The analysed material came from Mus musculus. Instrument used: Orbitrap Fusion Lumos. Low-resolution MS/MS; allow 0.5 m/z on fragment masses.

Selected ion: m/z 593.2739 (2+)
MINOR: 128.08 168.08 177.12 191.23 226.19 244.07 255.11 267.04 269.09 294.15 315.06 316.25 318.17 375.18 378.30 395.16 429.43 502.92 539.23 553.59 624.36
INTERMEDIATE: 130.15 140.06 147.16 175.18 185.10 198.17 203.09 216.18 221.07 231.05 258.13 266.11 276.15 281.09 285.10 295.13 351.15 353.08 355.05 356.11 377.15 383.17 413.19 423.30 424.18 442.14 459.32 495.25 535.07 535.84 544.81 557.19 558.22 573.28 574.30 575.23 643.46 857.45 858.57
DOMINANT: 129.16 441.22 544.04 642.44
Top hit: TESKPS(ph)VTEK - strong
Theoretical neutral mass: 1184.5326 Da
Matched intensity: 34%
Bond coverage: 5 of 9
Precursor neutral mass: 1184.533 Da
Residues the ladder does not order: T1-E2, K4-V7
Ions assigned:
mz,ion
147.16,y1
276.15,y2
377.15,y3
231.05,b2
318.17,b3
129.16,y1-H2O
258.13,y2-H2O
459.32,y4-NH3
642.44,y6-H3PO4
857.45,y8-H3PO4
203.09,a2
544.04,precursor-H3PO4(2+)
858.57,y8-H3PO4+i